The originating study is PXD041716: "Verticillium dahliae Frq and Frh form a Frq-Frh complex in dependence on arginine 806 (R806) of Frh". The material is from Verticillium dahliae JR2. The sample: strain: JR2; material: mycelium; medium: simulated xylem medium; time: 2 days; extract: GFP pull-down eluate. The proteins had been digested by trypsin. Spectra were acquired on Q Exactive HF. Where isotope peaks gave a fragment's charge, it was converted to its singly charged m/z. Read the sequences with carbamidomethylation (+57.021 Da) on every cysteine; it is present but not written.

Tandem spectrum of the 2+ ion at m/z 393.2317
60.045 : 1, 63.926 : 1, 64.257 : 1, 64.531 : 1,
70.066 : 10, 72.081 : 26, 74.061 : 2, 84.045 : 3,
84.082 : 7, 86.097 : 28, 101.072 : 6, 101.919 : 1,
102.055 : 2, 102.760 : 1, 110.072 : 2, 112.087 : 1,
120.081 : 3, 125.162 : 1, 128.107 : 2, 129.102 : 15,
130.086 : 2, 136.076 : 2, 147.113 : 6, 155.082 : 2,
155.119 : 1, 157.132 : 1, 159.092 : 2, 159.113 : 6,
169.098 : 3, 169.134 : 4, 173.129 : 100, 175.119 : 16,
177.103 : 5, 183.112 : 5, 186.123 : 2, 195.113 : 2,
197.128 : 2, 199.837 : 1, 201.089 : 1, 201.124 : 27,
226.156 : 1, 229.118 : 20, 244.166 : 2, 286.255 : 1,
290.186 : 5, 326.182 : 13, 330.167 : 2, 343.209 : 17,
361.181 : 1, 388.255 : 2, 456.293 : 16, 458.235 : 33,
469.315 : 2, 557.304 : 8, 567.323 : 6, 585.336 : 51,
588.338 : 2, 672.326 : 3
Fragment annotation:
  175.119 y1+
  343.209 y3+
  456.293 y4+
  585.336 y5+
  201.124 b2+
  330.167 b3+
  326.182 y3-NH3+
  567.323 y5-H2O+
  183.112 b2-H2O+
  74.061 a1+
  173.129 a2+
  169.098 int(PA)
  229.118 int(VE)
  70.066 imm(P)
  72.081 imm(V)
  84.045 imm(E-H2O)
  86.097 imm(L/I)
  102.055 imm(E)
  112.087 imm(R-NH3)
Candidates:
- TVELPAR (likely)
Neutral mass: 784.449 Da